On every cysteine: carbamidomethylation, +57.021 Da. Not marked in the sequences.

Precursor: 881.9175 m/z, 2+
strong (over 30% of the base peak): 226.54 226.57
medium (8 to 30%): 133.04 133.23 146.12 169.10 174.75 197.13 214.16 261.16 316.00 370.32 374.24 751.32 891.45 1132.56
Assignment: QICDNAGLDSTDVLNK (30%); or QICDNAGIDSTDVLNK (30%)
The sequence fits with Ile and with Leu.
Observed mass: 1761.820 Da
Interpreted peaks, taking the likeliest candidate:
133.04 immonium C(cam)
214.16 a2
261.16 y2
374.24 y3
891.45 y8

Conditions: Source organism: Fomitopsis pinicola. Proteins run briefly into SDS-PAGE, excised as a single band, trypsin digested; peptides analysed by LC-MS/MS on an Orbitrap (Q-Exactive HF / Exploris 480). The proteins were cleaved with trypsin. Source instrument: Orbitrap Exploris 480.